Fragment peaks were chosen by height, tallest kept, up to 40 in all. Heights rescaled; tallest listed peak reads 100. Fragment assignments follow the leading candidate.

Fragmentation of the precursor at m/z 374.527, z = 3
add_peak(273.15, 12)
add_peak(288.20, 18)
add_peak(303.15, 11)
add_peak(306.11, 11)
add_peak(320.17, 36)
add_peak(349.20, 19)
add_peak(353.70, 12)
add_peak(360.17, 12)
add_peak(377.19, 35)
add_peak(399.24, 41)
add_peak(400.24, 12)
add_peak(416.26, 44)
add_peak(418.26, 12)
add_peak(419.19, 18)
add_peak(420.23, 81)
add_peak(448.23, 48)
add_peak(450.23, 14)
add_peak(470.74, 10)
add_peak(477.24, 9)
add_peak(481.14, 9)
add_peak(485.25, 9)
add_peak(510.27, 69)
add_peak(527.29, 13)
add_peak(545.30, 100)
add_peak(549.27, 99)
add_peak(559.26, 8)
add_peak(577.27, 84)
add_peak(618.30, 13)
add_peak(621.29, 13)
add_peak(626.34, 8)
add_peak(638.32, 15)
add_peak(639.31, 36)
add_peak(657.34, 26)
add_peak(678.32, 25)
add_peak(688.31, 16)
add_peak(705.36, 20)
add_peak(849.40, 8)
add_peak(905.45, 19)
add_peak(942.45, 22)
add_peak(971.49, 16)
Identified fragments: y2 +LR at 288.20; y3 +Q at 416.26; y4 +E at 545.30; y4++ at 273.15; b2 +YR at 320.17; b3 +G at 377.19; b4 +A at 448.23; b5 +E at 577.27; y3-NH3 at 399.24; y4-H2O at 527.29; b2-NH3 at 303.15; b3-NH3 at 360.17; b5-H2O at 559.26; b6-H2O at 688.31; a3 at 349.20; a4 at 420.23; a5 at 549.27
Matches:
1. YRGAEEQLR (99%)
Modified residues: none
Cleavages seen: 6 of 8
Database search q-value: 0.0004
Taxon: Homo sapiens
Neutral mass: 1120.559 Da
Order not fixed by the main ion series: Y1-R2, L8-R9

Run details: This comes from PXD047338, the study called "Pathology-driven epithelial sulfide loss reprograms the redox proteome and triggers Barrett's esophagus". Material from Homo sapiens was analysed. Sample conditions: material: esophageal biopsy. The digesting enzyme was trypsin. MS instrument: timsTOF Pro 2.